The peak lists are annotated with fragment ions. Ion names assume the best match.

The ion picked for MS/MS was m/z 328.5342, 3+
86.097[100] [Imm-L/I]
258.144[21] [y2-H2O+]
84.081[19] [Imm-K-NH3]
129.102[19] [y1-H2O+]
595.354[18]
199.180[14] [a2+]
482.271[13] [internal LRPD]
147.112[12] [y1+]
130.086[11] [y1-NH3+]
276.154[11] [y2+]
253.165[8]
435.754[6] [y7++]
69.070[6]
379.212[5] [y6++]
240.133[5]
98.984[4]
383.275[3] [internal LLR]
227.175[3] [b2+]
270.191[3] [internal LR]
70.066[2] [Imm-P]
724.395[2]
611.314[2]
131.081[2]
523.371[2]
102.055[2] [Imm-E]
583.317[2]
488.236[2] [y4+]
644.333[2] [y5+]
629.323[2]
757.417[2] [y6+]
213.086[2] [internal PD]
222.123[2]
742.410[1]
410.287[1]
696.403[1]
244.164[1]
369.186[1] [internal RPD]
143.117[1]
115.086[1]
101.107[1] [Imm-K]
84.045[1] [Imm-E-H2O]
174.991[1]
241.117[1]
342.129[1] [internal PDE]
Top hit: ILLRPDEK
Estimated probability: 99%
Close rivals: nothing close
PTMs: none | Calculated mass: 982.5811 Da | Intensity explained: 80% | Backbone bonds with an ion: 6 of 7 | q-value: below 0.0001 | Protein match: ATP-dependent 6-phosphofructokinase subunit beta (PFK2, P16862) | Protein's organism: Saccharomyces cerevisiae | Precursor neutral mass: 982.581 Da

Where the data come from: The sample derives from Saccharomyces cerevisiae. Proteolysis was carried out with trypsin. Fragmentation was carried out by HCD, with Q Exactive as the instrument.